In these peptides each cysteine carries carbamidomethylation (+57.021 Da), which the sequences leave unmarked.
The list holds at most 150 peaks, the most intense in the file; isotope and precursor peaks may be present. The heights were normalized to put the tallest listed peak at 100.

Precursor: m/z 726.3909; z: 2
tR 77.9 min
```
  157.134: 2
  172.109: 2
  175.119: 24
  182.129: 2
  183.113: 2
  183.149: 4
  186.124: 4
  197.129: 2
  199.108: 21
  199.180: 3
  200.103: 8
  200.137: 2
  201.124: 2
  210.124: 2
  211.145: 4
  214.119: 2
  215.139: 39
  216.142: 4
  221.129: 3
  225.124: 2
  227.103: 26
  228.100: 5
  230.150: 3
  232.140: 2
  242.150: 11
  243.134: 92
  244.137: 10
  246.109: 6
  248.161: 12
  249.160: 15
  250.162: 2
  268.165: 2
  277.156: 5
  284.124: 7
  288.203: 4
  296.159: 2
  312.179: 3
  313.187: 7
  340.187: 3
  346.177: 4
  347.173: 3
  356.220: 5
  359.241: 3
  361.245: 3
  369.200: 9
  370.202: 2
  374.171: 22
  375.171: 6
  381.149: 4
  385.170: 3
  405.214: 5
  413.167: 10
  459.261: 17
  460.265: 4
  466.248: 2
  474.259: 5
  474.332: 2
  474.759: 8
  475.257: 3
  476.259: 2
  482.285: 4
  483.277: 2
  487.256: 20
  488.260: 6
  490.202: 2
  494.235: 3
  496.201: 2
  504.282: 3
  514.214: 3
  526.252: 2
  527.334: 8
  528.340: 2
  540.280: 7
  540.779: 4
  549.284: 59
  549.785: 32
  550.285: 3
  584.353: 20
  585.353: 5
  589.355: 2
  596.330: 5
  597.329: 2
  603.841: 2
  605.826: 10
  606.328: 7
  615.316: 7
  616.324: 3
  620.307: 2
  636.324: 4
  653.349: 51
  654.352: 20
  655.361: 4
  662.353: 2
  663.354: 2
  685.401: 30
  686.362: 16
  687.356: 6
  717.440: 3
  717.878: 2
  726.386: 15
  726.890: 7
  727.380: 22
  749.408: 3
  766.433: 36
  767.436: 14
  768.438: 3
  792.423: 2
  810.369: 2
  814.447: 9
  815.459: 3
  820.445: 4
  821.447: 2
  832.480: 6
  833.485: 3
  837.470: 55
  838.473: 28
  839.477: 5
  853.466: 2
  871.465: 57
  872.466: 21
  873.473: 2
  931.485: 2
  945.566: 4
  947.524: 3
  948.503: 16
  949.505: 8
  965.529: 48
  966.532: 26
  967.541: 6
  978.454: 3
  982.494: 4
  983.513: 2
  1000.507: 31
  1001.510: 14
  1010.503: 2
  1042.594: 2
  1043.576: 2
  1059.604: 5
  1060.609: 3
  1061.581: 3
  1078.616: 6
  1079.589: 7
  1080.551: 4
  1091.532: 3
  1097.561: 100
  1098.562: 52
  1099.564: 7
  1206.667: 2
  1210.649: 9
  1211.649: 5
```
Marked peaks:
b3-H2O 228.100
y2-H2O 230.150
b3 246.109
y2 248.161
y3 361.245
y4 474.332
b5-NH3 490.202
y5 589.355
y10++ 603.841
b6 620.307
b12++ 653.349
precursor-NH3++ 717.878
y7 832.480
y7 iso1 833.485
y8 945.566
b9 978.454
y9-NH3 1042.594
y9 1059.604
y9 iso1 1060.609
b10 1091.532
y10 1206.667
Candidates:
#1 SGTFNIDKDLLTK, 0.90
Molecular formula: C64H106N16O22
Precursor mass error: +0.3 ppm
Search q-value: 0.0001
Precursor neutral mass: 1450.767 Da
Stretches of unproven order: S1-T3, D7-K8
Probably co-isolated: LELPEGETGPAAIR, charge 2, m/z 726.89; its peaks: y1 175.119, b2 243.134, y2 288.203, b3 356.220, y3 359.241, y5 527.334, y6 584.353, y7 685.401, y8 814.447, y9 871.465, y10 1000.507, y11 1097.561, y12 1210.649

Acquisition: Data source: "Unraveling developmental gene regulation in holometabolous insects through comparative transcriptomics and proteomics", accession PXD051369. The sample derives from Bombyx mori. Sample details: material: whole animal; time: egg, freshly laid (white); stage: egg. The sample was digested using trypsin. Acquisition: HCD on Orbitrap Exploris 480.